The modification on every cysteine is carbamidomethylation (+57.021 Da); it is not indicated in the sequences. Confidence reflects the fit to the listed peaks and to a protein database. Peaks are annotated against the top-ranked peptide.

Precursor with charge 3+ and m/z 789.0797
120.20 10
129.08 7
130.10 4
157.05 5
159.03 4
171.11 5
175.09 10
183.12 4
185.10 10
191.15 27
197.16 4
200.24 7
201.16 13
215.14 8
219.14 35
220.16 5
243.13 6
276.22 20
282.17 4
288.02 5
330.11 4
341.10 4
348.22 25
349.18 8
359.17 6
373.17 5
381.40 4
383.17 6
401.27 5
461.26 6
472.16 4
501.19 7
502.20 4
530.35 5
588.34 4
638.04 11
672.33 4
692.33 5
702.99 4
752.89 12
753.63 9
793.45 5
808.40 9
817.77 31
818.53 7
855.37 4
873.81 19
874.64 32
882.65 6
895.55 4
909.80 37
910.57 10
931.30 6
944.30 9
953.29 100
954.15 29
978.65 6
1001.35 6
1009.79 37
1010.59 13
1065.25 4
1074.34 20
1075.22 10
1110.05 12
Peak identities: 175.09 y1 +R | 276.22 y2 +T | 588.34 y10²⁺ | 638.04 y11²⁺ +V | 752.89 y13²⁺ +TE | 817.77 y14²⁺ +E | 873.81 y15²⁺ +L | 909.80 y16²⁺ +A | 953.29 y17²⁺ +S | 1009.79 y18²⁺ +L | 1074.34 y19²⁺ +E | 1110.05 y20²⁺ +A | 219.14 b2 +FA | 348.22 b3 +E | 461.26 b4 +L | 157.05 y1-H2O | 808.40 y14-H2O²⁺ | 201.16 b2-H2O | 330.11 b3-H2O | 530.35 b5-H2O | 191.15 a2 | 120.20 F immonium
ID: FAELSALETEVATLSERLETR, almost certain
Elemental formula: C102H169N27O37
Monoisotopic mass: 2364.2173 Da
Error: +0.0 ppm
Explained intensity: 60%
Backbone bonds with an ion: 12 of 20
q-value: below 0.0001
From protein: Transcriptional regulatory protein PdtaR (MSMEG_3246, A0QXB9)
Location: 130-150
Residues whose order the peaks leave open: T9-E10, A12-E19

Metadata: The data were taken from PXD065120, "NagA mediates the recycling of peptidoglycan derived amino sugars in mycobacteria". Sample organism: Mycolicibacterium smegmatis. Conditions of this sample: material: whole cells; medium: Middlebrook 7H9; time: mid-exponential phase (OD600 0.8); genotype: nagA deletion mutant. The digestion used trypsin. The instrument used was Orbitrap Fusion. Fragment masses are of low resolution, good to about 0.5 m/z.